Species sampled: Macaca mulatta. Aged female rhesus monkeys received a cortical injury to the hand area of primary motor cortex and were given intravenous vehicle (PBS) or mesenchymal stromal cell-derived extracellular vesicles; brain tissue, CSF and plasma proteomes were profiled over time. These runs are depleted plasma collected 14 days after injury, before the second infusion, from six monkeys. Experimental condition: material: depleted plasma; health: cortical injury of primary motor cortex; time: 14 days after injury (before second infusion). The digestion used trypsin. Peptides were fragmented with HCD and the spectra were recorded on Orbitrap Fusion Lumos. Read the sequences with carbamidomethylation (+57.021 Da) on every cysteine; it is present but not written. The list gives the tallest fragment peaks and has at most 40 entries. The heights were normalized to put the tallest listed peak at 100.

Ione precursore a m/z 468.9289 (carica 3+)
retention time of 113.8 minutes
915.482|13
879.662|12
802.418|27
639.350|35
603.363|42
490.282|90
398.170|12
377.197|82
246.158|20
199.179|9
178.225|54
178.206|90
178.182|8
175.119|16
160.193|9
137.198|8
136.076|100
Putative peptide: KLSFYYLIMAR 0.99
Molecular formula: C68H105N15O15S; Precursor error: +1.0 ppm; Share of listed intensity explained: 68%; Bond coverage: 6 of 10; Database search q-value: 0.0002; Neutral mass: 1403.765 Da
Ion assignments: 136.076 (imm(Y)), 175.119 (y1), 246.158 (y2), 377.197 (y3), 398.170 (int. SFY), 490.282 (y4), 603.363 (y5), 639.350 (b5), 802.418 (b6)